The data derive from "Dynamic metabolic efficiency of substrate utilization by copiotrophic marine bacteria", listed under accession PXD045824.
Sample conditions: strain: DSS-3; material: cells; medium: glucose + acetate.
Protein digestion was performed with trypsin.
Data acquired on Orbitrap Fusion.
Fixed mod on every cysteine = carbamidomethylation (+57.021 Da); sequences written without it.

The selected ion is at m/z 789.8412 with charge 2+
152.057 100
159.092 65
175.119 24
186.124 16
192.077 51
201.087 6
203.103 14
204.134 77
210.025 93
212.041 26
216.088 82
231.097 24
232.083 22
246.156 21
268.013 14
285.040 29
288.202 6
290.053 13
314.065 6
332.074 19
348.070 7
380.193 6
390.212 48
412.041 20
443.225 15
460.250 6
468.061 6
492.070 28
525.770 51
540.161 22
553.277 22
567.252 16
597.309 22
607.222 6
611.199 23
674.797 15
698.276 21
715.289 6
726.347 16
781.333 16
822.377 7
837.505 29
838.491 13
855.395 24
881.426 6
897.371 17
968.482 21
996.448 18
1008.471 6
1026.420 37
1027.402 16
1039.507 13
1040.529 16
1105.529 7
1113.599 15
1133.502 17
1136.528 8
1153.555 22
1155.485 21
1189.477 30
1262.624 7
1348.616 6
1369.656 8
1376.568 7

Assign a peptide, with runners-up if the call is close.
TETNHDQAEYWGK, probability 0.99

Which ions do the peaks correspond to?
159.092	immonium W
186.124	y2-18
203.103	a2
204.134	y2
231.097	b2
390.212	y3
553.277	y4
567.252	y9^2+
674.797	y11^2+
698.276	b6
781.333	precursor-17^2+
881.426	y7
897.371	b8
996.448	y8
1026.420	b9
1133.502	y9
1189.477	b10
1348.616	y11

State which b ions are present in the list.
b2, b6, b8, b9 and b10.

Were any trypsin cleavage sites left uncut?
Zero.

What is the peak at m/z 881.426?
That's y7 at m/z 881.426, in other words the last 7 residues (QAEYWGK), charge 1+.

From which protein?
Methyltransferase, UbiE/COQ5 family (SPO2042, Q5LRT2, Ruegeria pomeroyi), residues 2 to 14.